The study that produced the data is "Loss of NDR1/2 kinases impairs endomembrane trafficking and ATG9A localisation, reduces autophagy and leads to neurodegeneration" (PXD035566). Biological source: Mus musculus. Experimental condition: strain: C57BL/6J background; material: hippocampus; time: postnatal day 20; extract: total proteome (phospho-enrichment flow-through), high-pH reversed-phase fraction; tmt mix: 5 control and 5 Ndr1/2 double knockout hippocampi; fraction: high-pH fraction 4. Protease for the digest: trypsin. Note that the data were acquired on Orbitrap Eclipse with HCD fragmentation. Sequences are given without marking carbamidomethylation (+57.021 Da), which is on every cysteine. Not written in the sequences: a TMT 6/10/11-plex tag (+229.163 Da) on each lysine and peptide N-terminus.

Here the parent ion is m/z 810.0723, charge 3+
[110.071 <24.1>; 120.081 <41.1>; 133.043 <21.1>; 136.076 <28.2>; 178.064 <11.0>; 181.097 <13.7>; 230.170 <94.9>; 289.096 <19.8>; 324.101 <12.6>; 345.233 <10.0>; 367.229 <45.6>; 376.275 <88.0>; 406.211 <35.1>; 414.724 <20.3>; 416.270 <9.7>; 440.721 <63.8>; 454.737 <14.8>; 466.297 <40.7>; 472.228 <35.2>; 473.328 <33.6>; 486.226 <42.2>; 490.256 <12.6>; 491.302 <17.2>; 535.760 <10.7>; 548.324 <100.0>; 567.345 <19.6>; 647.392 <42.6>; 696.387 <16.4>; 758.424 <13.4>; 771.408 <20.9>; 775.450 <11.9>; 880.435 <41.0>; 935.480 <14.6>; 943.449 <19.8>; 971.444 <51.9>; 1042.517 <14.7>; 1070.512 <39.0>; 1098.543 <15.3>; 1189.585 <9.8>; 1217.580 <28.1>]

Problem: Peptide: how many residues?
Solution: Peptide length = 16 residues.

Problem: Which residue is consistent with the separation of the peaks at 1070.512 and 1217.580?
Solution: Taking the difference yields 147.068, in agreement with phenylalanine (F), residue mass 147.068.

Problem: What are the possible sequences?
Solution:
1. HVTEDCVFIYCQVGDK (confidence 99%)

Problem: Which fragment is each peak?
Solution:
imm H	110.071
imm F	120.081
imm C(cam)	133.043
imm Y	136.076
intact tag	230.170
int(CQ)	289.096
int(YC)	324.101
b1	367.229
y1	376.275
b5++	406.211
b2	466.297
b6++	486.226
y2	491.302
b7++	535.760
y3	548.324
b3	567.345
y4	647.392
b4	696.387
y5-NH3	758.424
y5	775.450
y6	935.480
a6	943.449
b6	971.444
a7	1042.517
b7	1070.512
y7	1098.543
a8	1189.585
b8	1217.580

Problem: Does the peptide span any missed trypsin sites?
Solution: It has none.

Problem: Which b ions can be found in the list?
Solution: b1, b2, b3, b4, b5, b6, b7 and b8.

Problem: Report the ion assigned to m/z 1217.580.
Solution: Assignment for m/z 1217.580: b8, i.e. the first 8 residues (HVTEDCVF), charge 1+.

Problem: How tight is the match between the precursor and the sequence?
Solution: m/z (calc) = 810.0729; error = -0.7 ppm.